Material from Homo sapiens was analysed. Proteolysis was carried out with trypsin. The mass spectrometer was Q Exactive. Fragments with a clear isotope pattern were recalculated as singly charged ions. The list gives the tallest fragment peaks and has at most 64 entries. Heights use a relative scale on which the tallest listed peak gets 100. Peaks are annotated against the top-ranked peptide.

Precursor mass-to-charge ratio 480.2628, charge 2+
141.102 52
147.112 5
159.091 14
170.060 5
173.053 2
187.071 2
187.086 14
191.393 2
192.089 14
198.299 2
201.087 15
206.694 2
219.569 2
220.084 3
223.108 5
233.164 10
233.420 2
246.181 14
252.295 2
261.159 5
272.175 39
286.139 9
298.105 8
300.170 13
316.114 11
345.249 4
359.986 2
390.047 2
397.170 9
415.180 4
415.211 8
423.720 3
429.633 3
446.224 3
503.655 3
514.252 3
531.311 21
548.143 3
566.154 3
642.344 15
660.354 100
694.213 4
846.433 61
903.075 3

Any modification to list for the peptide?
No modifications to list.

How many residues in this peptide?
It has 8 residues.

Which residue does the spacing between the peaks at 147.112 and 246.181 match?
Difference 99.069, in line with valine (V) (residue mass 99.068).

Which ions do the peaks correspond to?
147.112: y1 +K, 246.181: y2 +V, 345.249: y3 +V, 531.311: y5 +GE, 660.354: y6 +E, 846.433: y7 +W, 423.720: y7++, 300.170: b2 +LW, 642.344: y6-H2O, 415.211: y7-NH3++, 272.175: a2, 187.071: internal EG, 286.139: internal GEV, 298.105: internal EGE-H2O, 316.114: internal EGE, 415.180: internal EGEV, 159.091: Imm-W

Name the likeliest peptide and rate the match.
LWEGEVVK (prob. 99%)

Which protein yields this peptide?
LIM domain and actin-binding protein 1 (LIMA1, Q9UHB6), residues 731 to 738.

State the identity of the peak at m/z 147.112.
m/z 147.112 is labelled y1, which refers to the last residue (K), charge 1+.